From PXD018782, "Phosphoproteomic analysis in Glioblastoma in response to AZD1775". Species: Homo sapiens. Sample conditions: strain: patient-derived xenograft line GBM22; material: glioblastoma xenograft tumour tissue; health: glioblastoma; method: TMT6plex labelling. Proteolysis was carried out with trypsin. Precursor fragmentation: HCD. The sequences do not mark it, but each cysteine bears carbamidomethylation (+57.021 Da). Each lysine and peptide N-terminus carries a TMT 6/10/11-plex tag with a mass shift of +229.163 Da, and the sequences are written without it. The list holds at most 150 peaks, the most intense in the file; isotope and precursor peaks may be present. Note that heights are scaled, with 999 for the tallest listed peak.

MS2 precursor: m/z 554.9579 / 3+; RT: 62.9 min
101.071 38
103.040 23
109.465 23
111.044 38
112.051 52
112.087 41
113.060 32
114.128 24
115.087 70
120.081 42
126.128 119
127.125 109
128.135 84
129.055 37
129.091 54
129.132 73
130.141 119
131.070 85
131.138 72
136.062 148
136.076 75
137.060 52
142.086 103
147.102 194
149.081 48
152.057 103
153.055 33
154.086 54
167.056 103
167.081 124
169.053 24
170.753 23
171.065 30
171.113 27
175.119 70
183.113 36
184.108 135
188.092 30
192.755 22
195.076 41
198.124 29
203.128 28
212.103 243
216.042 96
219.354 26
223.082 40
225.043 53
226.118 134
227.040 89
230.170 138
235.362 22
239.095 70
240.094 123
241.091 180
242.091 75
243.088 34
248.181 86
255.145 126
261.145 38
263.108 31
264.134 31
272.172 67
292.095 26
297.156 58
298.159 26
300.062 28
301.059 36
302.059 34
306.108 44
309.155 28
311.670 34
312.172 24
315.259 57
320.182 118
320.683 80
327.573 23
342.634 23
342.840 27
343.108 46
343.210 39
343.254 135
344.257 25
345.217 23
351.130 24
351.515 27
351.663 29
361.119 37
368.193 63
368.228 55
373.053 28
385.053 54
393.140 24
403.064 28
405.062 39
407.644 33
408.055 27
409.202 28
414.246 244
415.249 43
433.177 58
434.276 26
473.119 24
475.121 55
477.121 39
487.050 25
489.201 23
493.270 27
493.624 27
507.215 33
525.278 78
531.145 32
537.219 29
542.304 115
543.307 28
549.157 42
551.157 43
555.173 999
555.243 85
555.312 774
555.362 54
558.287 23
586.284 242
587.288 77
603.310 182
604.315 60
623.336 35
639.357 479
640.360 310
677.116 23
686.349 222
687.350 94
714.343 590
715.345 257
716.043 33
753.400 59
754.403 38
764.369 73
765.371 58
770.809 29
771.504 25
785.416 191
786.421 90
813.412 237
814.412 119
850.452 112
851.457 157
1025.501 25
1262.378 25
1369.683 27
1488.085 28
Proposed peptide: LY[Phospho]QVPNPQAAPR (very strong)
Modified residues: phosphorylation on Y2
Error: +1.5 ppm
Matched intensity: 44%
Bond coverage: 11 of 11
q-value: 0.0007
Protein match: Enhancer of filamentation 1 (NEDD9, Q14511)
Residues: 91-102
Organism: Homo sapiens
Peak labels: b3 714.343; y6 639.357; y6 M+1 640.360; b3 M+1 715.345; y4 414.246; b2 586.284; b4 813.412; a3 686.349; a4 785.416; intact tag 230.170; b1 343.254; y2-NH3 255.145; reporter 126.128; reporter 130.141; b4 M+1 814.412; y6++ 320.182; y5 542.304; y8 850.452; reporter 127.125; imm. Y(ph) 216.042; a3 M+1 687.350; a4 M+1 786.421; reporter 128.135; y6++ M+1 320.683; y5-NH3 525.278; b2 M+1 587.288; imm. Y 136.076; reporter 129.132; reporter 131.138; y1 175.119; y2 272.172; internal PQAA 368.193; y7 753.400; internal PQA 297.156; a1 315.259; y4 M+1 415.249; imm. R-NH3 112.087; y3 343.210; imm. Q 101.071; y7 M+1 754.403; y6-NH3++ 311.670; y5 M+1 543.307; internal PNP 309.155; internal PQA M+1 298.159; b1 M+1 344.257; y6-NH3++ M+1 312.172; a2 558.287